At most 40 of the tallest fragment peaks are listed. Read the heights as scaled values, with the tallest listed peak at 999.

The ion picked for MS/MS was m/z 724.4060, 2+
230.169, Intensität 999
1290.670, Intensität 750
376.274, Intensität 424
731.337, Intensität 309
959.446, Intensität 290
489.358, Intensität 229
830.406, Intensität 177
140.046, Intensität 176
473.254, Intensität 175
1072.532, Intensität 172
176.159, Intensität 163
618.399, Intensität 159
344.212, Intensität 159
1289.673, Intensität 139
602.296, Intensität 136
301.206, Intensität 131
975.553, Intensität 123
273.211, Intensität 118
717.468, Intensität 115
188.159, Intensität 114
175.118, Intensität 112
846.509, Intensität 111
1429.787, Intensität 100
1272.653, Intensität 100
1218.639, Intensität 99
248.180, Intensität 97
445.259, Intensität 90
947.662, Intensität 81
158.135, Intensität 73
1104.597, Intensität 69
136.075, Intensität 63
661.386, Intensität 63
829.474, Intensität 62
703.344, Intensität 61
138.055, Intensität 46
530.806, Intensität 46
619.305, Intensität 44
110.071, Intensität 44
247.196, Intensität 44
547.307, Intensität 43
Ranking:
  [TMT6plex]-NEEEVELK[TMT6plex]	high, 99%
PTMs: a TMT 6/10/11-plex tag on the N-terminus and a TMT 6/10/11-plex tag on K8 | Mass error: +0.2 ppm | Share of listed intensity explained: 58% | Bonds covered: 7 of 7 | Protein's organism: Nematostella vectensis | Measured neutral mass: 1446.797 Da | Order taken from the database: none
Labelled peaks:
  230.169 intact tag
  344.212 b1
  376.274 y1
  445.259 a2
  473.254 b2
  489.358 y2
  602.296 b3
  618.399 y3
  703.344 a4
  717.468 y4
  731.337 b4
  830.406 b5
  846.509 y5
  959.446 b6
  975.553 y6
  1072.532 b7
  1104.597 y7

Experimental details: The origin of the sample is Nematostella vectensis. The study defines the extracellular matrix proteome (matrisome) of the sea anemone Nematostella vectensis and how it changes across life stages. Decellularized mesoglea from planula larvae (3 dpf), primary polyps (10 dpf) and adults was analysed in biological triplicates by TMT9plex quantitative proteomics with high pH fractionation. Conditions of this sample: material: decellularized mesoglea (extracellular matrix). Enzyme used for proteolysis: trypsin. The data come from Q Exactive.